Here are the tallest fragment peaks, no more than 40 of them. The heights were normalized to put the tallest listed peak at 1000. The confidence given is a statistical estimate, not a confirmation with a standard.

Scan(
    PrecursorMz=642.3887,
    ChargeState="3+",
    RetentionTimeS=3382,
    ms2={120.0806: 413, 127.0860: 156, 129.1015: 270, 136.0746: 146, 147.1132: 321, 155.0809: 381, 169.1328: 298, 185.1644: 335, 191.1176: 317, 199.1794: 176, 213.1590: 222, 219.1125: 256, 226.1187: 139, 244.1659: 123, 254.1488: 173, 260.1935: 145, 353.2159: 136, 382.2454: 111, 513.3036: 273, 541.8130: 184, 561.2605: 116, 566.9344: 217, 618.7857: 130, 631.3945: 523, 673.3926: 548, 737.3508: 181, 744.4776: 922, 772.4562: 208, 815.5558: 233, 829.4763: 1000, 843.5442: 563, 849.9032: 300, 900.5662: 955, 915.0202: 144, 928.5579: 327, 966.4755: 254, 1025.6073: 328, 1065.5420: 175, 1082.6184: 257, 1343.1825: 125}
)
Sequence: YRLVVLVGPVGVGLNELK
Conf.: firm, 99%
PTMs: none | Theoretical neutral mass: 1924.1510 Da | Bond coverage: 10 of 17 | From protein: MAGUK p55 subfamily member 7 (MPP7, Q5T2T1) | Precursor neutral mass: 1924.144 Da | Residues whose order the peaks leave open: Y1-V5, G13-E16
Matched peaks: 127.0860 = int GP-CO, 129.1015 = y1-H2O, 136.0746 = imm(Y), 147.1132 = y1, 155.0809 = int GP, 185.1644 = int LV-CO, 213.1590 = int LV, 254.1488 = int VGP, 260.1935 = y2, 353.2159 = int VGPV, 513.3036 = y10^2, 541.8130 = y11^2, 631.3945 = b5, 673.3926 = y6, 744.4776 = b6, 772.4562 = y7, 815.5558 = a7, 829.4763 = y8, 843.5442 = b7, 900.5662 = b8, 928.5579 = y9, 1025.6073 = y10, 1082.6184 = y11

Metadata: In terms of species, the sample is from Homo sapiens. Proteins were cut into peptides with trypsin. Fragmentation type: HCD.